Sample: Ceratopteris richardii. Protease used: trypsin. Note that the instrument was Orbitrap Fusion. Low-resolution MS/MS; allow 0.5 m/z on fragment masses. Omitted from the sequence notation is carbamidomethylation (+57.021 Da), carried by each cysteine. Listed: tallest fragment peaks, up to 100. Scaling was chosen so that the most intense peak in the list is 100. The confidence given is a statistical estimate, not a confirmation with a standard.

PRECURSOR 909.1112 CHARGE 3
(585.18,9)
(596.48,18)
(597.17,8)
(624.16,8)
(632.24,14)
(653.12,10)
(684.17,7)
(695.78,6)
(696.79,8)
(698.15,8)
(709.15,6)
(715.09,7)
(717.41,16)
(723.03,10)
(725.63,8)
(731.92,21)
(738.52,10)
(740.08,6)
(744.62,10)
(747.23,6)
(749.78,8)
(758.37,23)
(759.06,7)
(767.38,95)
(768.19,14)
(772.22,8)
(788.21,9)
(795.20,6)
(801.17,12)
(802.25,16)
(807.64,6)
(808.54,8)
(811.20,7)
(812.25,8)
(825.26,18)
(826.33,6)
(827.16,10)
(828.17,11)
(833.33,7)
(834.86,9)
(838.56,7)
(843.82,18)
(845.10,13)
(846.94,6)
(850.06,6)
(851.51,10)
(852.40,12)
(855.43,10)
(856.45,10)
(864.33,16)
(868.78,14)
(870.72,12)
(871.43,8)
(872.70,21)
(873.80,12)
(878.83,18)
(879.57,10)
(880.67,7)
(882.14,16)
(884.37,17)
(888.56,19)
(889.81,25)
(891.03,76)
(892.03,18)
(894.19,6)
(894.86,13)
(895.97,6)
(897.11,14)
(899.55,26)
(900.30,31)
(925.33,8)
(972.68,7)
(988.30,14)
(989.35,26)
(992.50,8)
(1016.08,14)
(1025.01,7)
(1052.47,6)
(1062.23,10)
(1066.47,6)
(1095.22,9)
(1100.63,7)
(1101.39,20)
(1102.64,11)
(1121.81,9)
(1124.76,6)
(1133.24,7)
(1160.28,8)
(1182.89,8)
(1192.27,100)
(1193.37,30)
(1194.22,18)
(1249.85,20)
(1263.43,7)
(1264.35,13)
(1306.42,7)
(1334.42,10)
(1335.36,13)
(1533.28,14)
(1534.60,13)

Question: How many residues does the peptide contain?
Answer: 25 residues.

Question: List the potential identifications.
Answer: VKFDAEKEDETVAAPADDGIVNTYK
Confidence in the match: very high, 99%

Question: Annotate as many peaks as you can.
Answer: 596.48 b10^2, 632.24 y12^2, 717.41 y14^2, 731.92 b13^2, 767.38 b14^2, 851.51 b16^2, 889.81 y17^2, 900.30 b17-H2O^2 or b17-NH3^2, 1101.39 b21^2, 1192.27 y11, 1193.37 y11 M+1, 1249.85 y23^2, 1534.60 y15

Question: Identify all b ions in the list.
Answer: b10, b13, b14, b16 and b21.

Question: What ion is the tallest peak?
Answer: Identity of m/z 1192.27: y11 - the last 11 residues (PADDGIVNTYK), charge 1+.

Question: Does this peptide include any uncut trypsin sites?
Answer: Number missed: 2, directly after K2 and K7.